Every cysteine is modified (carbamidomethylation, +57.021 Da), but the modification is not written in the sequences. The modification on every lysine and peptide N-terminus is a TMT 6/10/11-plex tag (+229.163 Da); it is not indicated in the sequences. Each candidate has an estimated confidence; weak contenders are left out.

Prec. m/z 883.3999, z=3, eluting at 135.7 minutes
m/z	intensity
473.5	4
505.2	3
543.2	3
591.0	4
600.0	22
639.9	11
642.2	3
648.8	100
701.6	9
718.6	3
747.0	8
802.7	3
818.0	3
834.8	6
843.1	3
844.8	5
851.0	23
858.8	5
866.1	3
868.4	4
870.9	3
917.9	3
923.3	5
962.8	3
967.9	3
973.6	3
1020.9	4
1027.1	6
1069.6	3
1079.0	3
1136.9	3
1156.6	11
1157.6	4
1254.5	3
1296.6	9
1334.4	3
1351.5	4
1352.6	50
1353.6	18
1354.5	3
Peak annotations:
* 505.2 = y2 +EK
* 701.6 = y4 +PV
* 868.4 = y5 +S[Phospho]
* 1296.6 = y9
* 648.8 = y9^2
* 747.0 = y11^2 +PV
* 1156.6 = b8
* 1352.6 = b10 +PV
* 1136.9 = b18^2
* 600.0 = y9-H3PO4^2
* 639.9 = y9-H2O^2
* 851.0 = p-H3PO4^3
* 1157.6 = b8 isotope
* 1353.6 = b10 isotope
Top hit: ASLS[Phospho]PM[Oxidation]DEPVPDSES[Phospho]PVEK
Estimated probability: 70%
Lower-ranked matches: AS[Phospho]LSPM[Oxidation]DEPVPDSES[Phospho]PVEK (confidence 15%); other (confidence 15%)
From protein: Microtubule-associated protein 1B (Map1b, P14873)

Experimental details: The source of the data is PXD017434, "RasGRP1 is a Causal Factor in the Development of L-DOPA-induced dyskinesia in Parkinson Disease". Biological source: Mus musculus. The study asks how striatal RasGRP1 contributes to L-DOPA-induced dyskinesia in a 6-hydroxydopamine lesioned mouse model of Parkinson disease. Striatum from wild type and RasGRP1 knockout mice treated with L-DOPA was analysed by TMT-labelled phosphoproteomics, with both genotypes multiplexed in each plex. The sample: material: striatum; treatment: L-DOPA; extract: phosphopeptide enrichment (Fe-NTA). The proteins were cleaved with trypsin. Mass spectrometer: Orbitrap Fusion. Fragmentation method: CID. Fragment tolerance: 0.5 m/z.